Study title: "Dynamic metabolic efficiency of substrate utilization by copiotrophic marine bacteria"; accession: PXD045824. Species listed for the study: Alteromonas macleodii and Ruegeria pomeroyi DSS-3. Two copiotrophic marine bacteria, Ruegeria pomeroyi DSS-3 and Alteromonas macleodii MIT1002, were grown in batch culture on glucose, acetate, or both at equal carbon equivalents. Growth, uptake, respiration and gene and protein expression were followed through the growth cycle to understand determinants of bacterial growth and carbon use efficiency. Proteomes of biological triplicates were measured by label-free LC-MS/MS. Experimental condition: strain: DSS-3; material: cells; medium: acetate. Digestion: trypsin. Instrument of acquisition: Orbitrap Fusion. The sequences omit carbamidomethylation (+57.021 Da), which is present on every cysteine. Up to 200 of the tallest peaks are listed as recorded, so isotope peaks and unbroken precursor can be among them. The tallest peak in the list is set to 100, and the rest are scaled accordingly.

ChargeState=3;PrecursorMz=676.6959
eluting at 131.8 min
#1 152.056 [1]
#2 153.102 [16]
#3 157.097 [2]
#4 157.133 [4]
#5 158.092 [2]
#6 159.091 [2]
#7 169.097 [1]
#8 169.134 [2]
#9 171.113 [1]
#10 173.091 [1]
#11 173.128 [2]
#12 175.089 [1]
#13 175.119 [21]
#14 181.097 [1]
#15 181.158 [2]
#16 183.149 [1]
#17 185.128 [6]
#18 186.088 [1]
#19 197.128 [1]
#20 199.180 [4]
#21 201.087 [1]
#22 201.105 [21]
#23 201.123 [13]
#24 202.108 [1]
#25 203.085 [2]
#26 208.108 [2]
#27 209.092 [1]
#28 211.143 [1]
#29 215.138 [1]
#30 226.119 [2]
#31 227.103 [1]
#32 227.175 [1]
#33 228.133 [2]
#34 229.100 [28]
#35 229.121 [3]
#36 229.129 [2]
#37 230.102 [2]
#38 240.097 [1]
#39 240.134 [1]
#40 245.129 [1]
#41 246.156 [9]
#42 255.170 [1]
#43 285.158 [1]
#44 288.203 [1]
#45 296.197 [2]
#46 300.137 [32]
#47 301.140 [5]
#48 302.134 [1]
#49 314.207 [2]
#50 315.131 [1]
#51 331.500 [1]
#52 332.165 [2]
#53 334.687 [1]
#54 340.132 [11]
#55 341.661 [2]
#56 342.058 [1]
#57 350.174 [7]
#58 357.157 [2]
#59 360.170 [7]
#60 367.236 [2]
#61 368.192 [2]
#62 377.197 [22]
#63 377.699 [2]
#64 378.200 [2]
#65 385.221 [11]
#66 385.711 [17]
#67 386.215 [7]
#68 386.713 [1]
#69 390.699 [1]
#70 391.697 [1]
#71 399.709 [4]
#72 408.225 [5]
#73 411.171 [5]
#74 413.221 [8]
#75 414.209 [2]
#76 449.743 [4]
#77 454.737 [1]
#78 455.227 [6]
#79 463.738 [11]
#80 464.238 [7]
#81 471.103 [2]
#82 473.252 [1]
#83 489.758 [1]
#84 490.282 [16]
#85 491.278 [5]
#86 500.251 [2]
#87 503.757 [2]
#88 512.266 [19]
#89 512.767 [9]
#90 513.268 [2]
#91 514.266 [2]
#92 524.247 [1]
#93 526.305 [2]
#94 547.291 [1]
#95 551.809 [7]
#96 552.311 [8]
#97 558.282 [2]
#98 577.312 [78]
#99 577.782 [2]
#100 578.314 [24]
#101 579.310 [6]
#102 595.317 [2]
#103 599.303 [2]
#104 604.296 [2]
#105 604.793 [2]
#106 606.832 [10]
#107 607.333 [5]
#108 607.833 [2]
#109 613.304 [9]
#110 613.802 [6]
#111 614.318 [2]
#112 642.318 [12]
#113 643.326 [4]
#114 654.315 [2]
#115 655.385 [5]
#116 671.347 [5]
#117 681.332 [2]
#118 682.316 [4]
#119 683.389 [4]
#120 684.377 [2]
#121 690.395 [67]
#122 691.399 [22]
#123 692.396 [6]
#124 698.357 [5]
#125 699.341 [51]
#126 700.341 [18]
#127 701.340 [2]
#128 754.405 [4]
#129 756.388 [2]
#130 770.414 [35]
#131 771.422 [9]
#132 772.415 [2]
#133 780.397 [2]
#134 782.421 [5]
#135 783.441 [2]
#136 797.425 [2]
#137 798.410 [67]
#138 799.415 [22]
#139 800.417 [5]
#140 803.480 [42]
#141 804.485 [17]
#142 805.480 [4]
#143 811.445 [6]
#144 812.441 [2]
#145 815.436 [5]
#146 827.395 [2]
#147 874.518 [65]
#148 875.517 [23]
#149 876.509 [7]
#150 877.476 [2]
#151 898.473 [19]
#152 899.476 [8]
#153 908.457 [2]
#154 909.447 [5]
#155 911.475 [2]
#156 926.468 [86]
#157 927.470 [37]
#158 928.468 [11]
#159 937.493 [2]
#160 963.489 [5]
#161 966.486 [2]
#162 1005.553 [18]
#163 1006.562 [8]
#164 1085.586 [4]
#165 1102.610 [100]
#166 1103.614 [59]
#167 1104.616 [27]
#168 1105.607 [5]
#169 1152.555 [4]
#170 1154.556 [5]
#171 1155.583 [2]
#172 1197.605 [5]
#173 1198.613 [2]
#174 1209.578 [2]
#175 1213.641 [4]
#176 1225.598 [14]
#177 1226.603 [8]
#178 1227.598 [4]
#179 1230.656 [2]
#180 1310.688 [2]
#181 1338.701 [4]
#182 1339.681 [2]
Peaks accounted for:
  175.119 y1 +R
  246.156 y2 +A
  377.197 y3 +M
  490.282 y4 +L
  577.312 y5 +S
  690.395 y6 +L
  803.480 y7 +L
  874.518 y8 +A
  1005.553 y9 +M
  1102.610 y10 +P
  551.809 y10++
  1230.656 y11 +Q
  229.121 b2 +DL
  385.221 b3 +R
  642.318 b5 +EQ
  699.341 b6 +G
  350.174 b6++
  798.410 b7 +V
  399.709 b7++
  926.468 b8 +Q
  463.738 b8++
  512.266 b9++ +P
  1154.556 b10 +M
  577.782 b10++
  1225.598 b11 +A
  613.304 b11++
  158.092 y1-NH3
  229.129 y2-NH3
  360.170 y3-NH3
  473.252 y4-NH3
  1085.586 y10-NH3
  1213.641 y11-NH3
  606.832 y11-H2O++
  368.192 b3-NH3
  681.332 b6-H2O
  682.316 b6-NH3
  341.661 b6-NH3++
  780.397 b7-H2O
  390.699 b7-H2O++
  908.457 b8-H2O
  909.447 b8-NH3
  454.737 b8-H2O++
  455.227 b8-NH3++
  503.757 b9-NH3++
  604.296 b11-H2O++
  201.123 a2
  671.347 a6
  770.414 a7
  898.473 a8
  1197.605 a11
  157.097 internal-GV
  157.133 internal-AL-CO
  175.089 internal-MA-CO
  185.128 internal-AL
  186.088 internal-QG
  199.180 internal-LL-CO
  201.105 internal-PM-CO
  203.085 internal-MA
  226.119 internal-QP
  227.175 internal-LL
  228.133 internal-VQ
  229.100 internal-PM
  245.129 internal-LM
  285.158 internal-QGV
  296.197 internal-LLS-H2O
  300.137 internal-PMA
  314.207 internal-LLS
  315.131 internal-EQG
  332.165 internal-SLM
  357.157 internal-QPM
  413.221 internal-PMAL
  414.209 internal-REQ
  526.305 internal-PMALL
  202.108 internal-PM-CO isotope
  230.102 internal-PM isotope
  301.140 internal-PMA isotope
  378.200 y3 isotope
  464.238 b8++ isotope
  512.767 b9++ isotope
  513.268 b9++ 2nd isotope
  552.311 y10++ isotope
  578.314 y5 isotope
  604.793 b11-H2O++ isotope
  607.333 y11-H2O++ isotope
  607.833 y11-H2O++ 2nd isotope
  613.802 b11++ isotope
  643.326 b5 isotope
  691.399 y6 isotope
  692.396 y6 2nd isotope
  700.341 b6 isotope
  701.340 b6 2nd isotope
  771.422 a7 isotope
  799.415 b7 isotope
  800.417 b7 2nd isotope
  804.485 y7 isotope
  875.517 y8 isotope
  899.476 a8 isotope
  927.470 b8 isotope
  928.468 b8 2nd isotope
  1006.562 y9 isotope
  1103.614 y10 isotope
  1104.616 y10 2nd isotope
  1198.613 a11 isotope
  1226.603 b11 isotope
  1227.598 b11 2nd isotope
Peptide candidates: {"DLREQGVQPMALLSLMAR": 0.99}
Modifications: none; Calculated monoisotopic mass: 2027.0656 Da; Intensity explained: 86%; Bonds covered: 15 of 17; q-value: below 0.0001; Source protein: Glutamate--tRNA ligase 1 (gltX1, Q5LWB2); Position in protein: 253-270; Protein's organism: Ruegeria pomeroyi; Order taken from the database: D1-L2, E4-Q5